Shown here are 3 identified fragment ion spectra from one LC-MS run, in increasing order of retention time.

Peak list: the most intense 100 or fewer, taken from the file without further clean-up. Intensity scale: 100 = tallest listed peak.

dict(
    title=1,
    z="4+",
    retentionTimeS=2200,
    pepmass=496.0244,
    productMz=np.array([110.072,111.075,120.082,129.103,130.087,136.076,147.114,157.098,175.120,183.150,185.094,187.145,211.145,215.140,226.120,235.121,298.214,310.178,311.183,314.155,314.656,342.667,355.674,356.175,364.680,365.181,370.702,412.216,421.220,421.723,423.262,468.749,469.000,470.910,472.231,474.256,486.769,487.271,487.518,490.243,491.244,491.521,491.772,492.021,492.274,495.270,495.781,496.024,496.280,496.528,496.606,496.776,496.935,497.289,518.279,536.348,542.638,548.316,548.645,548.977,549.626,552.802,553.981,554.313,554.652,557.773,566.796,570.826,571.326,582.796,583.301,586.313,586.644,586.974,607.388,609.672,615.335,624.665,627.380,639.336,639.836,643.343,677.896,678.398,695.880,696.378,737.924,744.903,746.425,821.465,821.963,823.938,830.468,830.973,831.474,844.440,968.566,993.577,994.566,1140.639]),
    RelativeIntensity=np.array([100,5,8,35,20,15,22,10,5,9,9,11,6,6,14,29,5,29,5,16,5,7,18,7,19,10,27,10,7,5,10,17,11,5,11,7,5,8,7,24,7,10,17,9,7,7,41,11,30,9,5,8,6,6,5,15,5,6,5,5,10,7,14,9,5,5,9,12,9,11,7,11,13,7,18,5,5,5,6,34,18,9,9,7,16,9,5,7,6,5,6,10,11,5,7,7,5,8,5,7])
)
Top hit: HPSPAHTLFSGNKALLYK
Probability: 0.99
Annotation: immonium H 110.07 | immonium H+i 111.08 | immonium F 120.08 | y1-H2O 129.10 | y1-NH3 130.09 | immonium Y 136.08 | y1 147.11 | int PS-CO 157.10 | int PS 185.09 | int TL-CO 187.15 | int TL 215.14 | b2 235.12 | int ALL 298.21 | y2 310.18 | y2+i 311.18 | b6(2+) 314.16 | b6(2+)+i 314.66 | b7-H2O(2+) 355.67 | b7-H2O(2+)+i 356.18 | b7(2+) 364.68 | b7(2+)+i 365.18 | b8-H2O(2+) 412.22 | b8(2+) 421.22 | b8(2+)+i 421.72 | y3 423.26 | b5-H2O 472.23 | b5 490.24 | b5+i 491.24 | prec-H2O(4+) 491.52 | prec-NH3(4+) 491.77 | prec-NH3(4+)+i 492.02 | prec-NH3(4+)+2i 492.27 | prec(4+) 496.02 | y4 536.35 | y15(3+) 553.98 | y15(3+)+i 554.31 | y15(3+)+2i 554.65 | b11-H2O(2+) 557.77 | y10(2+) 570.83 | y10(2+)+i 571.33 | y5 607.39 | y12(2+) 677.90 | y12(2+)+i 678.40 | y13(2+) 746.43 | y15-H2O(2+) 821.47 | y15-NH3(2+) 821.96 | y15(2+) 830.47 | y15(2+)+i 830.97 | y15(2+)+2i 831.47 | y9 993.58 | y10 1140.64

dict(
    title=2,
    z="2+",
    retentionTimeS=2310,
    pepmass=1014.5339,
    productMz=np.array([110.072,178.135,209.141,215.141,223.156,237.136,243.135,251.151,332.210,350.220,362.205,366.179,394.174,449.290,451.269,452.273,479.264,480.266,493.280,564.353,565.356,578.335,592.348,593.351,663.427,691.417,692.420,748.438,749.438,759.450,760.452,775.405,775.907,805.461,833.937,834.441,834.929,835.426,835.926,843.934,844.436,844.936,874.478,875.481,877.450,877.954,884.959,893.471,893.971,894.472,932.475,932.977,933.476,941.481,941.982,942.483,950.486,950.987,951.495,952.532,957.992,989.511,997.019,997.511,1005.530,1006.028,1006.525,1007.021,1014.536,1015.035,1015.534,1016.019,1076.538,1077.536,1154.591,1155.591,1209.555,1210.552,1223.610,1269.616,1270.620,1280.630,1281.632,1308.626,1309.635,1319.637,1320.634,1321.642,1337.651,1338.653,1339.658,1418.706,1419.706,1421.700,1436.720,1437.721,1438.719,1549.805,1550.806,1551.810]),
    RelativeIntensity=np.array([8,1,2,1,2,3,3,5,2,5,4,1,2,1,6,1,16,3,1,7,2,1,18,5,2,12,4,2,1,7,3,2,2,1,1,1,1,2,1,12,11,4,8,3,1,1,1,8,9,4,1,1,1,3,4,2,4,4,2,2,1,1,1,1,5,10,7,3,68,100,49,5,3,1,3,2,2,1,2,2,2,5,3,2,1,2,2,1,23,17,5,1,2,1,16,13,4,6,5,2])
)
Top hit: LEVHLVGGFSDDRQLSQK
Probability: 0.99
Annotation: immonium H 110.07 | int VH-CO 209.14 | a2 215.14 | int HL-CO 223.16 | int VH 237.14 | b2 243.14 | int HL 251.15 | int VHL 350.22 | y3 362.21 | int EVH 366.18 | int VHLV 449.29 | a4 451.27 | a4+i 452.27 | b4 479.26 | b4+i 480.27 | a5 564.35 | a5+i 565.36 | b5 592.35 | b5+i 593.35 | a6 663.43 | b6 691.42 | b6+i 692.42 | b7 748.44 | b7+i 749.44 | y6 759.45 | y6+i 760.45 | y14(2+) 775.41 | y14(2+)+i 775.91 | b8 805.46 | b15(2+) 833.94 | b15(2+)+i 834.44 | y15-H2O(2+) 834.93 | y15-NH3(2+) 835.43 | y15-NH3(2+)+i 835.93 | y15(2+) 843.93 | y15(2+)+i 844.44 | y15(2+)+2i 844.94 | y7 874.48 | y7+i 875.48 | b16(2+) 877.45 | b16(2+)+i 877.95 | y16-NH3(2+) 884.96 | y16(2+) 893.47 | y16(2+)+i 893.97 | y16(2+)+2i 894.47 | b17-H2O(2+) 932.48 | b17-H2O(2+)+i 932.98 | b17-H2O(2+)+2i 933.48 | b17(2+) 941.48 | b17(2+)+i 941.98 | b17(2+)+2i 942.48 | b9 952.53 | y17(2+) 957.99 | y8 989.51 | prec-H2O(2+) 1005.53 | prec-NH3(2+) 1006.03 | prec-NH3(2+)+i 1006.53 | prec-NH3(2+)+2i 1007.02 | prec(2+) 1014.54 | prec(2+)+i 1015.04 | prec(2+)+2i 1015.53 | y9 1076.54 | y9+i 1077.54 | b11 1154.59 | b11+i 1155.59 | y10 1223.61 | b12 1269.62 | b12+i 1270.62 | y11 1280.63 | y11+i 1281.63 | y12-H2O 1319.64 | y12-NH3 1320.63 | y12-NH3+i 1321.64 | y12 1337.65 | y12+i 1338.65 | y12+2i 1339.66 | y13-H2O 1418.71 | y13-NH3 1419.71 | y13 1436.72 | y13+i 1437.72 | y13+2i 1438.72 | y14 1549.81 | y14+i 1550.81 | y14+2i 1551.81

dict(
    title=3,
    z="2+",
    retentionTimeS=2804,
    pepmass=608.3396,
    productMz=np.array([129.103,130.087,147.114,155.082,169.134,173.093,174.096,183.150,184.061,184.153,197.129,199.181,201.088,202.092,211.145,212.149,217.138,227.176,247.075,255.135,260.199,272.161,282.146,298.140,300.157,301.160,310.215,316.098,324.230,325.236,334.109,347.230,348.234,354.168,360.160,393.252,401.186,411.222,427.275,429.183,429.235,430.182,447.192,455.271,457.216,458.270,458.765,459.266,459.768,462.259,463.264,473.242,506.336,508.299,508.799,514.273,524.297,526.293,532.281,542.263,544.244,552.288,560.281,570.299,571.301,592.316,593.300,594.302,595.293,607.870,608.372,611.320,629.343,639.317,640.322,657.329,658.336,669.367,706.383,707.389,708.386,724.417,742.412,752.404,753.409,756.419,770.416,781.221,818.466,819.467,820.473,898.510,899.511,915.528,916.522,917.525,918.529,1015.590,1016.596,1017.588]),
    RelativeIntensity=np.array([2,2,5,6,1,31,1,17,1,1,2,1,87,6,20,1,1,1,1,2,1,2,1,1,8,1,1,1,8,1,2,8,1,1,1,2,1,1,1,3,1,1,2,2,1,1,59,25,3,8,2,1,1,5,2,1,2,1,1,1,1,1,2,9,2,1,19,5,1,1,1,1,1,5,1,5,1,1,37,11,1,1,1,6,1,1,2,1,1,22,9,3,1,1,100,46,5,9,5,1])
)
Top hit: AEVPLIMN[+0.9840]SIK
Probability: 0.99
Annotation: y1-H2O 129.10 | y1-NH3 130.09 | y1 147.11 | int VP-CO 169.13 | a2 173.09 | a2+i 174.10 | int PL-CO 183.15 | int PL-CO+i 184.15 | int VP 197.13 | int LI-CO 199.18 | b2 201.09 | b2+i 202.09 | int PL 211.15 | int PL+i 212.15 | int LI 227.18 | int MN[+0.9840] 247.08 | y2 260.20 | a3 272.16 | b3-H2O 282.15 | b3 300.16 | b3+i 301.16 | int VPL 310.22 | int MN[+0.9840]S-H2O 316.10 | int PLI 324.23 | int PLI+i 325.24 | int MN[+0.9840]S 334.11 | y3 347.23 | y3+i 348.23 | int IMN[+0.9840] 360.16 | int IMN[+0.9840]S 447.19 | int PLIM 455.27 | y8(2+) 458.77 | y8(2+)+i 459.27 | y8(2+)+2i 459.77 | y4 462.26 | y4+i 463.26 | int LIMN[+0.9840] 473.24 | y9(2+) 508.30 | y9(2+)+i 508.80 | int PLIMN[+0.9840] 570.30 | int PLIMN[+0.9840]+i 571.30 | y5 593.30 | y5+i 594.30 | int PLIMN[+0.9840]S 657.33 | int PLIMN[+0.9840]S+i 658.34 | y6 706.38 | y6+i 707.39 | y6+2i 708.39 | y7 819.47 | y7+i 820.47 | y8-H2O 898.51 | y8-H2O+i 899.51 | y8 916.52 | y8+i 917.53 | y8+2i 918.53 | y9 1015.59 | y9+i 1016.60

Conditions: Organism(s): Homo sapiens. The peptides come from proteins digested with trypsin. Peptide fragmentation: HCD.